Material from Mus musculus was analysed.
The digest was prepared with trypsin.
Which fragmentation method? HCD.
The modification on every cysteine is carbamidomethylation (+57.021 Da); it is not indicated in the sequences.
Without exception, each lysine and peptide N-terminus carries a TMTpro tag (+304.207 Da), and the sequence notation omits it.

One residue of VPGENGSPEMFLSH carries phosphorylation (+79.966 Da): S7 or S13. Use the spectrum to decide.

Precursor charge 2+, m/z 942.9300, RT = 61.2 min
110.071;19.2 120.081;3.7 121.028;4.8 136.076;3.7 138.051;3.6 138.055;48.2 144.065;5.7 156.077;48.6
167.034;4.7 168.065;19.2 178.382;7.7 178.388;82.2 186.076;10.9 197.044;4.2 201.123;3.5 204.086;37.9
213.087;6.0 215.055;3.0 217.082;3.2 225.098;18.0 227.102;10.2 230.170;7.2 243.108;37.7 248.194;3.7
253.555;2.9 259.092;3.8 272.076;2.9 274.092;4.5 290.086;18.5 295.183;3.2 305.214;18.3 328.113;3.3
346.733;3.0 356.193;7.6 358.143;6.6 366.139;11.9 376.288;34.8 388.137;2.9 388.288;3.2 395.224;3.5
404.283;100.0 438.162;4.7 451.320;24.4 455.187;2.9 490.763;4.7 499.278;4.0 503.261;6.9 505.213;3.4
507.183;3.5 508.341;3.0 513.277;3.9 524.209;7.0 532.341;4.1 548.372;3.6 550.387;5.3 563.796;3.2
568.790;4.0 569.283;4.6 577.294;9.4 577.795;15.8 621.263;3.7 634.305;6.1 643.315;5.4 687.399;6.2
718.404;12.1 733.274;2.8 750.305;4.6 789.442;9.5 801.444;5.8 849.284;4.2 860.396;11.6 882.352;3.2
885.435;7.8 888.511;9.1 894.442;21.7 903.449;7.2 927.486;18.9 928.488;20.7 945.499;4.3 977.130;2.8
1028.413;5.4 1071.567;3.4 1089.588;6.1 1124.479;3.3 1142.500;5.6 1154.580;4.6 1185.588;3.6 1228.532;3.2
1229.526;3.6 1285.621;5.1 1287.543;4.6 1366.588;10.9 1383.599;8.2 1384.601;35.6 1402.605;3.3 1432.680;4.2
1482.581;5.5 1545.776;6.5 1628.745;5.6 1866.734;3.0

Evidence: y2 at 243.108, y3 at 356.193 and y7 at 860.396. Fits S7. Does not fit S13. The modification is located at S7, i.e. VPGENGS(ph)PEMFLSH.

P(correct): 99%
Fragment annotation:
110.071  imm H
120.081  imm F
156.077  y1
225.098  y2-H2O
243.108  y2
305.214  tag ion
356.193  y3
358.143  internal-PEM
376.288  a1
404.283  b1
455.187  internal-PGENG
503.261  y4
505.213  internal-PEMF
634.305  y5
687.399  b4
801.444  b5
860.396  y7
927.486  b7-H3PO4
928.488  b7-H3PO4 isotope
1229.526  y11-H3PO4
1383.599  y13-H3PO4